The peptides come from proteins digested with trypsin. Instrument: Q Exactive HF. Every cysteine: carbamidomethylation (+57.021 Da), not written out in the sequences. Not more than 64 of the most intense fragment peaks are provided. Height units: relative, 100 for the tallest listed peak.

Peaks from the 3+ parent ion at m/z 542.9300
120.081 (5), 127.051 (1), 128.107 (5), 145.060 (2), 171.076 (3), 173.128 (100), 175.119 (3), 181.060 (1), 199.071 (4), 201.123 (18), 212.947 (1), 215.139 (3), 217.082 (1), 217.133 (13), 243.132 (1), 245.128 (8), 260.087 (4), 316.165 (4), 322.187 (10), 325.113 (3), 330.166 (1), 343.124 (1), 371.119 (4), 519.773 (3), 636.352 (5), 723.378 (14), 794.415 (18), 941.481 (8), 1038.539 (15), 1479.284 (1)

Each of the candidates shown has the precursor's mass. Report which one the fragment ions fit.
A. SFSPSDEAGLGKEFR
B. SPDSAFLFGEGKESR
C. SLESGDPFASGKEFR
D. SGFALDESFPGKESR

C, namely SLESGDPFASGKEFR. The counts of b and y ions that match are 3 for A, 1 for B, 10 for C and 2 for D.

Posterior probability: 99%
Ion assignments:
- y(1)+, 175.119
- y(2)+, 322.187
- y(5)+, 636.352
- y(6)+, 723.378
- y(7)+, 794.415
- y(8)+, 941.481
- y(9)+, 1038.539
- y(9)++, 519.773
- b(2)+, 201.123
- b(3)+, 330.166
- a(2)+, 173.128
- SG-H2O internal, 127.051
- SG internal, 145.060
- ES-H2O internal, 199.071
- LE-CO internal, 215.139
- ES internal, 217.082
- PF-CO internal, 217.133
- LE internal, 243.132
- PF internal, 245.128
- SGD internal, 260.087
- PFA internal, 316.165
- imm. F, 120.081